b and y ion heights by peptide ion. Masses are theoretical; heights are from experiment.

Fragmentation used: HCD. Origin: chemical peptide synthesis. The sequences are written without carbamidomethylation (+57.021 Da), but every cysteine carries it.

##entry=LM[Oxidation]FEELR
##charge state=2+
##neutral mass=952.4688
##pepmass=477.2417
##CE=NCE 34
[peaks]
175.119=75 y1;
261.127=9 b2;
288.203=28 y2;
417.246=12 y3;
546.288=23 y4;
693.357=100 y5;
840.392=16 y6

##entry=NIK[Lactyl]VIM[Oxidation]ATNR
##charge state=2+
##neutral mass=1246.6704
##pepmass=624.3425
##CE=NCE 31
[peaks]
175.119=40 y1;
228.134=40 b2;
289.162=14 y2;
361.187=9 y6^2;
390.210=17 y3;
428.250=91 b3;
461.247=29 y4;
480.265=2 b8^2;
510.779=23 y8^2;
527.319=15 b4;
567.321=1 y9^2;
608.282=46 y5;
640.403=2 b5;
721.366=100 y6;
820.435=88 y7;
959.523=2 b8;
1020.551=86 y8;
1073.566=1 b9;
1133.635=1 y9

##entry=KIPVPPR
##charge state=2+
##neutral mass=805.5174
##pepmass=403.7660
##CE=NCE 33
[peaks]
175.119=14 y1;
242.186=5 b2;
272.172=2 y2;
283.176=6 y5^2;
369.224=47 y3;
468.293=4 y4;
565.346=100 y5;
678.430=5 y6

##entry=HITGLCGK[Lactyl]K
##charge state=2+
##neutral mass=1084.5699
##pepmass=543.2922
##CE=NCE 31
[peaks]
147.113=36 y1;
251.150=100 b2;
282.644=6 y4^2;
347.229=9 y2;
352.198=8 b3;
404.250=14 y3;
409.219=5 b4;
564.281=2 y4;
734.387=6 y6;
739.356=3 b7

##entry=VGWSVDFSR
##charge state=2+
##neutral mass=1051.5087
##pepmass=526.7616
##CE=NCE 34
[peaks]
157.097=12 b2;
175.119=22 y1;
262.151=6 y2;
312.161=2 y5^2;
343.176=3 b3;
409.219=32 y3;
430.208=3 b4;
448.717=2 y7^2;
524.246=32 y4;
623.315=31 y5;
710.347=100 y6;
896.426=20 y7;
953.448=66 y8

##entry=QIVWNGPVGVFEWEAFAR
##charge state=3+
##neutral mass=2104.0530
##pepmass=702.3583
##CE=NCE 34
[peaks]
175.119=37 y1;
242.150=17 b2;
246.156=12 y2;
341.218=11 b3;
390.195=3 y6^2;
393.224=13 y3;
464.262=55 y4;
527.298=5 b4;
593.304=58 y5;
641.341=5 b5;
698.362=25 b6;
779.383=98 y6;
894.483=5 b8;
908.426=64 y7;
951.505=14 b9;
1050.573=10 b10;
1055.495=100 y8;
1154.563=8 y9;
1211.584=35 y10;
1310.653=6 y11;
1407.706=3 y12